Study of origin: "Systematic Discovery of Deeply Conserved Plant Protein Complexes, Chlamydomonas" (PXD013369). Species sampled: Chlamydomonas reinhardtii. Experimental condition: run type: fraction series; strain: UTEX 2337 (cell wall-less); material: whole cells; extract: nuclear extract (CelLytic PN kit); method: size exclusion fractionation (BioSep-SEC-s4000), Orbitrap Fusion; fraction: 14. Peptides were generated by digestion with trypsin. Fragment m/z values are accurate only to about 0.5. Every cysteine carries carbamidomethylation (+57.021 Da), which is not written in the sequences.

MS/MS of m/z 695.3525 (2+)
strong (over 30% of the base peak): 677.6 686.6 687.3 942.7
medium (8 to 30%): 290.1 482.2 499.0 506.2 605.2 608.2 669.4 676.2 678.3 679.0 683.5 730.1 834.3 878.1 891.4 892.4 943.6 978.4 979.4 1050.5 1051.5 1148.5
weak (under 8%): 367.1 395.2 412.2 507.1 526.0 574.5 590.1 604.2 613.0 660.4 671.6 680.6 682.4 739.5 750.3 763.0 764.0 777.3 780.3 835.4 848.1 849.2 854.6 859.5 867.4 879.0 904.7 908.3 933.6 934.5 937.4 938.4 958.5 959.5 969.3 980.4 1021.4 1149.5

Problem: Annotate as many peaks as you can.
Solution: y2 290.1, b4-17 395.2, b4 412.2, b5-17 482.2, y4 506.2, y4 isotope 507.1, y5 605.2, y6 676.2, prec-18^2+ 686.6, prec-17^2+ 687.3, y7 777.3, y8 834.3, y8 isotope 835.4, b10-17 867.4, y9 891.4, y9 isotope 892.4, y10 978.4, y10 isotope 979.4, y12 1148.5, y12 isotope 1149.5

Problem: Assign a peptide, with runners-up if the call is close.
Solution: QLGLSGGTAVTDDR, 0.99

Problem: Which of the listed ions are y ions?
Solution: y2, y4, y5, y6, y7, y8, y9, y10 and y12.

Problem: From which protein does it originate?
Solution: SRCR domain-containing protein (CHLRE_01g042300v5, A0A2K3E7I0), residues 1585 to 1598.